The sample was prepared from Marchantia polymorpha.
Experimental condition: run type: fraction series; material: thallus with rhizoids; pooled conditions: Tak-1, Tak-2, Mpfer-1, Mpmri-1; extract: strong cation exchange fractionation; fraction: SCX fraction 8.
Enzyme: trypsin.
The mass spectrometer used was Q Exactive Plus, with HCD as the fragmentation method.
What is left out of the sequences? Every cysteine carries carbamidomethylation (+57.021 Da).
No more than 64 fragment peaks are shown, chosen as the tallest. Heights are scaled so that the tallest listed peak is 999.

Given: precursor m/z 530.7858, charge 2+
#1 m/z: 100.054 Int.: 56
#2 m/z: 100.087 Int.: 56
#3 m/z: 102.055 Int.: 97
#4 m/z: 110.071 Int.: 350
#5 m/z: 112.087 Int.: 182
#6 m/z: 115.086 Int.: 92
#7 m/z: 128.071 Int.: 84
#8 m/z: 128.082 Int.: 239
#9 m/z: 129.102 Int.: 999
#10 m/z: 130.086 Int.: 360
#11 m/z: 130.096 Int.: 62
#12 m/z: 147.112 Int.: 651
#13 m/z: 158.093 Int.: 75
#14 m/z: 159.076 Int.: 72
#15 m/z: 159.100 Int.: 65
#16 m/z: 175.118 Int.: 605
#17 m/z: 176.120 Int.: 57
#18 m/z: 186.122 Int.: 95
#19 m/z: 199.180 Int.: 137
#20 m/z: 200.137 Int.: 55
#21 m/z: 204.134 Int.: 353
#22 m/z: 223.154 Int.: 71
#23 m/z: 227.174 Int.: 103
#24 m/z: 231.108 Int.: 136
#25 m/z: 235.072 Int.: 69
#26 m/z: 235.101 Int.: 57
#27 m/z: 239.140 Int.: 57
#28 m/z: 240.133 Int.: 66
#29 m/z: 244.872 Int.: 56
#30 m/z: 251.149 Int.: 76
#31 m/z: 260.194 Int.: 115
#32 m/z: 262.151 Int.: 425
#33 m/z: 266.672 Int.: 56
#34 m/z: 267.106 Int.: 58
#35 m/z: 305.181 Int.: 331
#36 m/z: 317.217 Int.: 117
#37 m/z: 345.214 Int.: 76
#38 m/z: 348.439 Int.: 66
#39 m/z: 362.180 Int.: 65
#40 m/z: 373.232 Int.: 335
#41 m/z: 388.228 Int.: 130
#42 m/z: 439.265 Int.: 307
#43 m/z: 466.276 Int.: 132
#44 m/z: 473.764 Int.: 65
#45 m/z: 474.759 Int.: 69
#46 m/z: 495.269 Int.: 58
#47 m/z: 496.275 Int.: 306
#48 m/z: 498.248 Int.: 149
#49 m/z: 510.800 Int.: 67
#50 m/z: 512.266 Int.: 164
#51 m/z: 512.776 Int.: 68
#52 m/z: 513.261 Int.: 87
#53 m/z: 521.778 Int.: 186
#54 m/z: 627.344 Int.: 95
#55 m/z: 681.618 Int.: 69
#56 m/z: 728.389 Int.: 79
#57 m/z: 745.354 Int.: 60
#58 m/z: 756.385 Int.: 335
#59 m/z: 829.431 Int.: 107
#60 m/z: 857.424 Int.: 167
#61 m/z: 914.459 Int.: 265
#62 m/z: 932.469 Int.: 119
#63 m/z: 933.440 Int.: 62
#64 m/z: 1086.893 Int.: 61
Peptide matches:
* ILRDEETGK (secure, 98%)
PTMs: none; Molecular formula: C44H77N13O17; Calculated mass: 1059.5560 Da; Precursor error: +1.0 ppm; Share of listed intensity explained: 43%; Backbone bonds with an ion: 5 of 8; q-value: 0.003; Observed mass: 1059.557 Da
Matched peaks: 147.112 (y(1)) | 204.134 (y(2)) | 305.181 (y(3)) | 227.174 (b(2)) | 627.344 (b(5)) | 756.385 (b(6)) | 857.424 (b(7)) | 914.459 (b(8)) | 129.102 (y(1)-18) | 130.086 (y(1)-17) | 186.122 (y(2)-18) | 199.180 (a(2)) | 728.389 (a(6)) | 521.778 (parent-18^2) | 102.055 (immonium E) | 112.087 (immonium R-17)